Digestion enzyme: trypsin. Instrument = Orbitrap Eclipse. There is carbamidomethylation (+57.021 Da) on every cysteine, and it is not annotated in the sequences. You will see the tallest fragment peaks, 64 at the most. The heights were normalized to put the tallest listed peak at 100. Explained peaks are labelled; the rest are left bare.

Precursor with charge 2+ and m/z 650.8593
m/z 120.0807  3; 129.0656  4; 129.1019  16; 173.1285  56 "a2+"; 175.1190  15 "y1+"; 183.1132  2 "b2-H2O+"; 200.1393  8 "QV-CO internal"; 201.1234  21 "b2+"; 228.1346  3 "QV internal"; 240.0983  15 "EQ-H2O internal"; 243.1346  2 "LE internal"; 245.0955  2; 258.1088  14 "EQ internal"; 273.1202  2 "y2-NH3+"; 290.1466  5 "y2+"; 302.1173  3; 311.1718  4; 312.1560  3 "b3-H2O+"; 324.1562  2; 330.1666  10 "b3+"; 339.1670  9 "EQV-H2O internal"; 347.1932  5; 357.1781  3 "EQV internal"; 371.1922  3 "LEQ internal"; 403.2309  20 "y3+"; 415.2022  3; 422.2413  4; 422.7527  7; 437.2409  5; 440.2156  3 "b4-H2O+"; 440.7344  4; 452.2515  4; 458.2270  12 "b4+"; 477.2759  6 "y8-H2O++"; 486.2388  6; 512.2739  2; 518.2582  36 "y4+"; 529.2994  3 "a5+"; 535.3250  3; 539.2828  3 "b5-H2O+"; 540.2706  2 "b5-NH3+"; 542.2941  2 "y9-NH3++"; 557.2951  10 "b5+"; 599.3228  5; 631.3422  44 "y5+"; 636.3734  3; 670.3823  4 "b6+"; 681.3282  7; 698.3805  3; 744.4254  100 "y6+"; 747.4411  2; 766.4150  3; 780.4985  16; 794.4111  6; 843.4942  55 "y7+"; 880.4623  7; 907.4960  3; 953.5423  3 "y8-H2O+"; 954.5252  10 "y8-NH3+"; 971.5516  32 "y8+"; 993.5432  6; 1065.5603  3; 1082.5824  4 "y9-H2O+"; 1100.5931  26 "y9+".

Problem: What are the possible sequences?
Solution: SLEQVLIDIDR
Estimated probability: 99%

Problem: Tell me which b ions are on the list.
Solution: b2, b3, b4, b5 and b6.

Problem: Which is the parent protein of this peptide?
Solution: ATP-dependent Clp protease proteolytic subunit (KIW84_024125, A0A9D4YKP0, Pisum sativum), residues 230 to 240.